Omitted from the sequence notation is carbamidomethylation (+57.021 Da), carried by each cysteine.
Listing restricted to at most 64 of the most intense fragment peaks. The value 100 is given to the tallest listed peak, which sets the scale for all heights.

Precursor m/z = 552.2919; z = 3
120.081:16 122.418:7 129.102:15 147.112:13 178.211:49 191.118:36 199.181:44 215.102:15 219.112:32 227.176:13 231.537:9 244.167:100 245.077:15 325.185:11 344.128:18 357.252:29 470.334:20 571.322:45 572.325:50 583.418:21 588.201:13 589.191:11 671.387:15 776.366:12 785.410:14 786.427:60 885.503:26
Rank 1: IIEPMDEDELLLPK
P(correct): 0.90
Lower-ranked matches: none
Mods: none
Chemical formula: C74H123N15O25S
Calculated mass: 1653.8535 Da
Precursor error: +0.2 ppm
Explained intensity: 40%
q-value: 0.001
Source protein: U3 small nucleolar RNA-associated protein 14 homolog B (LOC113507675, A0A7E5WZR5)
Location: 757-770
Order not shown by the fragments: E3-E9
Ions assigned:
m/z 147.112: y1
m/z 244.167: y2
m/z 357.252: y3
m/z 470.334: y4
m/z 583.418: y5
m/z 227.176: b2
m/z 129.102: y1-H2O
m/z 199.181: a2
m/z 344.128: PMD internal
m/z 588.201: PMDED internal

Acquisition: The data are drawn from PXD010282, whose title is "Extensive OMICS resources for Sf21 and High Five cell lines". The study covers Spodoptera frugiperda and Trichoplusia ni. Recorded for this sample: strain: High Five; material: cells; extract: tryptic peptides, high pH reversed-phase prefractionated; method: MaxQuant Andromeda peak list, HCD FTMS. Protein cleavage by trypsin. Processing: isotope clusters collapsed and converted to charge 1; other peaks left as measured.